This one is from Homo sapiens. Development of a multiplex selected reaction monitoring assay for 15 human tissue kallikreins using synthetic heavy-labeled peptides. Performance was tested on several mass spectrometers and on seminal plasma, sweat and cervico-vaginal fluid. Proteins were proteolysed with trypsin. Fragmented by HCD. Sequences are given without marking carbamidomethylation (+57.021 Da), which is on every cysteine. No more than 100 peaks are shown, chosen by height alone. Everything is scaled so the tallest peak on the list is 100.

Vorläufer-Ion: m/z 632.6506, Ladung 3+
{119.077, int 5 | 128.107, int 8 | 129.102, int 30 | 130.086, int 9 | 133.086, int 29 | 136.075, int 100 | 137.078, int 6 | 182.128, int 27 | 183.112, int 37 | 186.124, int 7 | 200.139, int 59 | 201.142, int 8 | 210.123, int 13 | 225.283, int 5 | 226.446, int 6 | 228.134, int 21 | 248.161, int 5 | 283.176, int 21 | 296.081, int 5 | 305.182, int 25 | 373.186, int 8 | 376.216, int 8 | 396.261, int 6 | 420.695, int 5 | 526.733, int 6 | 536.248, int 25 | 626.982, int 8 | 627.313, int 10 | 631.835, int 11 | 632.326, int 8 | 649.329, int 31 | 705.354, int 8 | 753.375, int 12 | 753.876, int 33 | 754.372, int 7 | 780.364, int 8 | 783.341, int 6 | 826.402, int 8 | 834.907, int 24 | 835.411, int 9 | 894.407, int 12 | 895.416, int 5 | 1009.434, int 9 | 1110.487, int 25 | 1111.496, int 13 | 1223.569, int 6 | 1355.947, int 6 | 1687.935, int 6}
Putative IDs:
1. QVYPGKITDNMLCAGTK (confident, 99%)
Modifications: only the fixed ones
Elemental formula: C81H134N22O26S2
Calculated mass: 1894.9281 Da
Precursor mass error: +1.0 ppm
Share of listed intensity explained: 71%
Backbone bonds with an ion: 12 of 16
Protein match: Kallikrein-13 (KLK13, Q9UKR3)
Organism: Homo sapiens
Observed mass: 1894.930 Da
Residues whose order the peaks leave open: Q1-V2, P4-K6, T16-K17
Ion assignments: 129.102 y_1-18, 130.086 y_1-17, 136.075 imm(Y), 137.078 imm(Y) isotope, 186.124 int(GK), 200.139 a_2, 201.142 a_2 isotope, 210.123 b_2-18, 228.134 b_2, 248.161 y_2, 283.176 int(PGK), 305.182 y_3, 373.186 b_3-18, 376.216 y_4, 396.261 int(PGKI), 536.248 y_5, 626.982 prec-17^3+, 627.313 prec-17^3+ isotope, 649.329 y_6, 753.375 y_14^2+, 780.364 y_7, 826.402 y_15-17^2+, 834.907 y_15^2+, 835.411 y_15^2+ isotope, 894.407 y_8, 895.416 y_8 isotope, 1009.434 y_9, 1110.487 y_10, 1111.496 y_10 isotope, 1223.569 y_11